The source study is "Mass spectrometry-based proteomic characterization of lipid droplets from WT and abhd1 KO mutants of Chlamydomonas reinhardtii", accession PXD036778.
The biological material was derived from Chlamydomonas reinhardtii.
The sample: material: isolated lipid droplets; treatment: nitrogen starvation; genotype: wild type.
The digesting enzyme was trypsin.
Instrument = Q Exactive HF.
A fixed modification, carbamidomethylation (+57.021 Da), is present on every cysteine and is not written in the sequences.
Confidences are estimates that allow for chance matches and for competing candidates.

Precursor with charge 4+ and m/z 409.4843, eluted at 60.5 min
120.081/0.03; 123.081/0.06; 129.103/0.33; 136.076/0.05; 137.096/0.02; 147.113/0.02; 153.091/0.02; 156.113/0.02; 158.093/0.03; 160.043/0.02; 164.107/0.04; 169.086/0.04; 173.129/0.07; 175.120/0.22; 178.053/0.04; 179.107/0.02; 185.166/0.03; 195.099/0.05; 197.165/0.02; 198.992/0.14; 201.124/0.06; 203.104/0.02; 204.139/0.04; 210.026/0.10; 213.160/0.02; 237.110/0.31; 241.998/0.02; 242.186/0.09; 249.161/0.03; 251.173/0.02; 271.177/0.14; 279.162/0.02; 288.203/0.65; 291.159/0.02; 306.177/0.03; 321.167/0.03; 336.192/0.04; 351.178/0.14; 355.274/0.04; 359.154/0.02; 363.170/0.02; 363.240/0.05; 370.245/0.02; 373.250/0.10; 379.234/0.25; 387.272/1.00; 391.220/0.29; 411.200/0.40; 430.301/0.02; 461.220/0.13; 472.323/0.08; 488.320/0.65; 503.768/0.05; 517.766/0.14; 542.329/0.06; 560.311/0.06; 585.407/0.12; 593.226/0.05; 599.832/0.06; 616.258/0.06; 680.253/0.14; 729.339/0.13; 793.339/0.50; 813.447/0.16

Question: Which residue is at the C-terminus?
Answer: Arginine, symbol R.

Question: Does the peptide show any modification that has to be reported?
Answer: Yes, the peptide has oxidation on M6.

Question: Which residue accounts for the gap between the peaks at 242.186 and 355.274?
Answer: It works out to 113.088, which fits leucine or isoleucine (L/I) (residue mass 113.084).

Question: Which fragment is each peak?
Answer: 175.120 y1 +R; 288.203 y2 +L; 387.272 y3 +V; 488.320 y4 +T; 242.186 b2 +LK; 355.274 b3 +L; 517.766 b9(2+); 158.093 y1-NH3; 271.177 y2-NH3; 370.245 y3-NH3; 813.447 y7-H2O; 173.129 internal-LS-CO; 185.166 internal-VL-CO; 201.124 internal-LS; 213.160 internal-VL; 363.170 internal-SM(ox)K

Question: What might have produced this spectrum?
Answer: LKLSSM(ox)KDDLTVLR
Match probability: 99%
Lower-ranked matches: nothing close